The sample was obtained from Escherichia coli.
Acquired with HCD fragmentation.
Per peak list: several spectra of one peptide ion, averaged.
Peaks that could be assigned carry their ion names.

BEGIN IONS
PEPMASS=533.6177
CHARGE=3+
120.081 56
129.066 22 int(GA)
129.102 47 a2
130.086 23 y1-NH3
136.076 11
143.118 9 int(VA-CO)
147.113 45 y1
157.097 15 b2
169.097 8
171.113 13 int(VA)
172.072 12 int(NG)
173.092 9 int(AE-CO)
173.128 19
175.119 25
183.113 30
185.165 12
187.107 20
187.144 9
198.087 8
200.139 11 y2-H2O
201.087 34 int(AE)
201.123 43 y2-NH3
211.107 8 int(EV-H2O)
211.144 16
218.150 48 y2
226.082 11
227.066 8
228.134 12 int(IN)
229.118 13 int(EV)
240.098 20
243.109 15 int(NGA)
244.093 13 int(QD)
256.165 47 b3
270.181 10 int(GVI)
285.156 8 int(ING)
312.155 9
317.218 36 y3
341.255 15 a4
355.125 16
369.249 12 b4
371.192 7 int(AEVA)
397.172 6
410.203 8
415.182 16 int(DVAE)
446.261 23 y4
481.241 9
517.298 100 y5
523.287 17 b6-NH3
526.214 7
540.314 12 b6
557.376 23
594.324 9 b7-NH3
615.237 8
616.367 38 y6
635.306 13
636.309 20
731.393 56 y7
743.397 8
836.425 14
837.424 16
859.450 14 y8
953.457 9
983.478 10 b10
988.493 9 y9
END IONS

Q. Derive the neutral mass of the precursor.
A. Multiplying (m/z − 1.00728) by 3 gives a neutral mass of 1597.831 Da.

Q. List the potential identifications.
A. VGVINGAEQDVAEVAK
Probability correct: 99%

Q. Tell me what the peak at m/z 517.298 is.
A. The ion observed at m/z 517.298 is y5. It represents the last 5 residues (AEVAK), charge 1+.

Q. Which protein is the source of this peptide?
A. Lipoprotein 28 (nlpA, P04846), residues 36 to 51.

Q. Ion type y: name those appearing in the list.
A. y1, y2, y3, y4, y5, y6, y7, y8 and y9.